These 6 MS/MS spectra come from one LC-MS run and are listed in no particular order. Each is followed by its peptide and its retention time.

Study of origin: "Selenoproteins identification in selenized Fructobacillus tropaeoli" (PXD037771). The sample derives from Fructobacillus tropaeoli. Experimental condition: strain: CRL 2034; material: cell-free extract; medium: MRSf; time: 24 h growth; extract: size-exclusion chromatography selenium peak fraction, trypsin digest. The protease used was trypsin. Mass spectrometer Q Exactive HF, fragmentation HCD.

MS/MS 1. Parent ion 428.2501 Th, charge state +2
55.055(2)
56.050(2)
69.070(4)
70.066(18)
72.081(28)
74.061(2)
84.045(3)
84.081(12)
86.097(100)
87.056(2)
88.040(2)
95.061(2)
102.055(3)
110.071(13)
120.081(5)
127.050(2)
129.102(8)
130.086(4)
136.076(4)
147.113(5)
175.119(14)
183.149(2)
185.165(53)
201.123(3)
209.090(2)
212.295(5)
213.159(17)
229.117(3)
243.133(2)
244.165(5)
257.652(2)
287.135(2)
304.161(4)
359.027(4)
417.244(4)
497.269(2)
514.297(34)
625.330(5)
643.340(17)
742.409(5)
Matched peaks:
| m/z | ion |
|---|---|
| 86.097 | imm(L/I) |
| 185.165 | a2 |
| 514.297 | y4 |
| 72.081 | imm(V) |
| 70.066 | imm(P) |
| 213.159 | b2 |
| 643.340 | y5 |
| 175.119 | y1 |
| 625.330 | y5-H2O |
| 742.409 | y6 |
| 304.161 | y2 |
| 417.244 | y3 |
| 229.117 | internal VE |
| 102.055 | imm(E) |
| 201.123 | internal VE-CO |
| 84.045 | imm(E-H2O) |
| 497.269 | y4-NH3 |
| 257.652 | y4++ |
| 243.133 | internal LE |
| 287.135 | y2-NH3 |
Ranking:
#1 IVEPLER, probability 0.99
Eluted at 34.8 min

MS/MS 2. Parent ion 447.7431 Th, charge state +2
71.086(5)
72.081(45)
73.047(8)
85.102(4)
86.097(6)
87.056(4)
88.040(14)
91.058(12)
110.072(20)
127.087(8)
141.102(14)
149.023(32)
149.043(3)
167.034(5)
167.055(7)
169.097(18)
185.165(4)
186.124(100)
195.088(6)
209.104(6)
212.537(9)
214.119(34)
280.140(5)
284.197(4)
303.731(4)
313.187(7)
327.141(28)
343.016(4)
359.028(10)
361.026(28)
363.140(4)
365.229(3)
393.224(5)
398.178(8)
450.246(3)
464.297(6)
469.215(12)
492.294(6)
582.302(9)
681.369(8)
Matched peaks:
| m/z | ion |
|---|---|
| 186.124 | a2 |
| 72.081 | imm(V) |
| 214.119 | b2 |
| 327.141 | y3 |
| 110.072 | imm(H) |
| 469.215 | y5 |
| 582.302 | y6 |
| 398.178 | y4 |
| 681.369 | y7 |
| 313.187 | b3 |
| 86.097 | imm(L/I) |
| 209.104 | internal AH |
| 195.088 | internal HG |
| 393.224 | internal IAAH |
| 280.140 | internal AAH |
| 284.197 | internal VIA |
| 87.056 | a1 |
Ranking:
#1 NVVIAAHGN, probability 0.99
Eluted at 27.9 min

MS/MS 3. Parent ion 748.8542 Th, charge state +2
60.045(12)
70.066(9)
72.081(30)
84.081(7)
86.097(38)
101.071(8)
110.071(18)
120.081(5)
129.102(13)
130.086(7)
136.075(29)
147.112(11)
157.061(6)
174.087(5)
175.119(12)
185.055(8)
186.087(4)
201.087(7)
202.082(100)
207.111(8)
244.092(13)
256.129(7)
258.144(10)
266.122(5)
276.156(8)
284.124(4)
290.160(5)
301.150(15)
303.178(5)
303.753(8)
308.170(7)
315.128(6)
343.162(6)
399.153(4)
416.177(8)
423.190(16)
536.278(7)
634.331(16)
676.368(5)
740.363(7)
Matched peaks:
| m/z | ion |
|---|---|
| 202.082 | b2 |
| 86.097 | imm(L/I) |
| 72.081 | imm(V) |
| 423.190 | y3 |
| 301.150 | b3 |
| 129.102 | y1-H2O |
| 244.092 | internal DQ |
| 60.045 | a1 |
| 147.112 | y1 |
| 258.144 | y2-H2O |
| 185.055 | b2-NH3 |
| 276.156 | y2 |
| 416.177 | b4 |
| 101.071 | imm(Q) |
| 536.278 | y4 |
| 84.081 | imm(K-NH3) |
| 740.363 | y6 |
| 130.086 | y1-NH3 |
| 315.128 | internal DQA |
| 343.162 | internal VDQ |
| 120.081 | imm(F) |
| 174.087 | a2 |
| 676.368 | y6-CH4SO |
| 399.153 | b4-NH3 |
| 284.124 | b3-NH3 |
Ranking:
#1 SNVDQAAAGFLM[Oxidation]EK, probability 0.99
Eluted at 46.7 min

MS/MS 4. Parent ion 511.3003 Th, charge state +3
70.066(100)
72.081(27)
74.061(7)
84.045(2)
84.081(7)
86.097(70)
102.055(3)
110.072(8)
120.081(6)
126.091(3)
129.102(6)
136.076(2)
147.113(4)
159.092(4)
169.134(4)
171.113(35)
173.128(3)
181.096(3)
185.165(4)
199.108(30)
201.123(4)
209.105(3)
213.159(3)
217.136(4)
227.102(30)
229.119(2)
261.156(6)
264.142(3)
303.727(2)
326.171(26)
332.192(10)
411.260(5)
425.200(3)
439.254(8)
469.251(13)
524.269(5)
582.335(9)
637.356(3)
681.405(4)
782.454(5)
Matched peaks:
| m/z | ion |
|---|---|
| 70.066 | imm(P) |
| 86.097 | imm(L/I) |
| 171.113 | a2 |
| 227.102 | internal PE |
| 199.108 | b2 |
| 72.081 | imm(V) |
| 326.171 | internal PEV |
| 469.251 | y5 |
| 332.192 | y4 |
| 582.335 | y6 |
| 110.072 | imm(H) |
| 439.254 | internal PEVI |
| 74.061 | y1++ |
| 84.081 | imm(K-NH3) |
| 129.102 | y1-H2O |
| 261.156 | y3 |
| 782.454 | y8 |
| 524.269 | b5 |
| 185.165 | internal VI-CO |
| 681.405 | y7 |
| 201.123 | internal TV |
| 147.113 | y1 |
| 425.200 | b4 |
| 209.105 | internal HA |
| 213.159 | internal VI |
| 173.128 | internal TV-CO |
| 637.356 | b6 |
| 102.055 | imm(E) |
| 181.096 | b2-H2O |
| 84.045 | imm(E-H2O) |
| 229.119 | internal EV |
Ranking:
#1 PTPEVILTVLHAGGK, probability 0.99
Eluted at 57.7 min

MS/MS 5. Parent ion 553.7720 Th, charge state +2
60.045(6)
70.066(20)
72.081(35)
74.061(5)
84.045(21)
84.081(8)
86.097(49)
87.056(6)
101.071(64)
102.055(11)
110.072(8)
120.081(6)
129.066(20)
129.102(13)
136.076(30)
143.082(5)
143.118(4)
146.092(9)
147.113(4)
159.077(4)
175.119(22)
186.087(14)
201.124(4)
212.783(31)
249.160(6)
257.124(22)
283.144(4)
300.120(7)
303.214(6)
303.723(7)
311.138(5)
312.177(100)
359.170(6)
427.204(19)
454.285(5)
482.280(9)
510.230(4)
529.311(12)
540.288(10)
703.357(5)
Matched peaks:
| m/z | ion |
|---|---|
| 312.177 | y2 |
| 101.071 | a2 |
| 86.097 | imm(L/I) |
| 136.076 | imm(Y) |
| 175.119 | y1 |
| 257.124 | b3 |
| 84.045 | imm(Q-NH3) |
| 129.066 | b2 |
| 427.204 | y3 |
| 186.087 | internal GQ |
| 540.288 | y4 |
| 110.072 | imm(H) |
| 120.081 | imm(F) |
| 311.138 | internal FY |
| 703.357 | y5 |
| 283.144 | internal FY-CO |
Ranking:
#1 AGQFYIN[Deamidated]HR, probability 0.99
Eluted at 33.2 min

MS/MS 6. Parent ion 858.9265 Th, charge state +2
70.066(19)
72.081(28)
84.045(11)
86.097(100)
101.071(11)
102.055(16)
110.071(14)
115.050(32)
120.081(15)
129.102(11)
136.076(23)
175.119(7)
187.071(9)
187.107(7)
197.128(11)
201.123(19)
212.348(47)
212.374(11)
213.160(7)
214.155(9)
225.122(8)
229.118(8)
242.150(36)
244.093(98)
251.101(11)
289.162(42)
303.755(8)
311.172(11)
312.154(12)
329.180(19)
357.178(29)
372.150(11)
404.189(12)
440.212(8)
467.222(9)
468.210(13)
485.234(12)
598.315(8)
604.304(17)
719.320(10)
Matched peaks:
| m/z | ion |
|---|---|
| 86.097 | imm(L/I) |
| 244.093 | b3 |
| 289.162 | y2 |
| 242.150 | internal IQ |
| 115.050 | b2 |
| 357.178 | b4 |
| 329.180 | a4 |
| 201.123 | internal SL |
| 604.304 | y5 |
| 102.055 | imm(E) |
| 468.210 | b5-NH3 |
| 485.234 | b5 |
| 404.189 | y3 |
| 101.071 | imm(Q) |
| 84.045 | imm(E-H2O) |
| 467.222 | b5-H2O |
| 187.071 | internal GE |
| 214.155 | internal IQ-CO |
| 598.315 | b6 |
| 229.118 | internal ID |
| 175.119 | y1 |
Ranking:
#1 GGEIQLTDAIDSLN[Deamidated]NR, probability 0.98
Eluted at 56.4 min